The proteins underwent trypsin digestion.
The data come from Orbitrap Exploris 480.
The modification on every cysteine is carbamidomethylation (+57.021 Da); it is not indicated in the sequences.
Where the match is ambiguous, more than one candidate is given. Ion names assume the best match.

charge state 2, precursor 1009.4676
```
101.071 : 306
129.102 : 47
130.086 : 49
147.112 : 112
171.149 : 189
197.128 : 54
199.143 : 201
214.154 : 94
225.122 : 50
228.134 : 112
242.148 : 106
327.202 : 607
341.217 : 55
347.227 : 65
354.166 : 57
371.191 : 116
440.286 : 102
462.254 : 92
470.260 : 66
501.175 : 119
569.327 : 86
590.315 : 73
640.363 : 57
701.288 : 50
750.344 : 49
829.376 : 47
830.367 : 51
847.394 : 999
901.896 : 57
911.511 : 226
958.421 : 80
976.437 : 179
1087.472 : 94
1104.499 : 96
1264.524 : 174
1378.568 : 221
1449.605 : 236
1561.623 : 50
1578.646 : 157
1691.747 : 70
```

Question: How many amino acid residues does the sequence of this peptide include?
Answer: The peptide has 17 residues.

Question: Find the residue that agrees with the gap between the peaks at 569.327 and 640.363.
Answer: Gap: 71.036 | Match: alanine (A) | Residue mass: 71.037

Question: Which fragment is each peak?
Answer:
| m/z | ion |
|---|---|
| 847.39 | y7 |
| 327.20 | b3 |
| 101.07 | Imm-Q |
| 1449.61 | y12 |
| 1378.57 | y11 |
| 199.14 | b2 |
| 171.15 | a2 |
| 976.44 | y8 |
| 1264.52 | y10 |
| 1578.65 | y13 |
| 501.18 | internal PCQD |
| 371.19 | internal QLE |
| 228.13 | internal VQ |
| 147.11 | y1 |
| 242.15 | internal QL |
| 440.29 | b4 |
| 1104.50 | y9 |
| 214.15 | internal QL-CO |
| 1087.47 | y9-NH3 |
| 462.25 | y4 |
| 569.33 | b5 |
| 958.42 | y8-H2O |
| 590.32 | y5 |
| 470.26 | internal VQLE |
| 347.23 | y3 |
| 640.36 | b6 |
| 341.22 | internal VQL |
| 830.37 | y7-NH3 |
| 701.29 | internal PCQDTV |
| 1561.62 | y13-NH3 |
| 130.09 | y1-NH3 |
| 750.34 | y6 |
| 129.10 | y1-H2O |

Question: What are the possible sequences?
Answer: VVQLEANCQEPCQDTVK
Est. probability: 0.99

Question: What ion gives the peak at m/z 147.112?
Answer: m/z 147.112 is labelled y1, which refers to the last residue (K), charge 1+.

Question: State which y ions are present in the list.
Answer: y1, y3, y4, y5, y6, y7, y8, y9, y10, y11, y12 and y13.

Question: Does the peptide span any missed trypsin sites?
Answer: It has none.

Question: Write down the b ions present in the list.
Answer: b2, b3, b4, b5 and b6.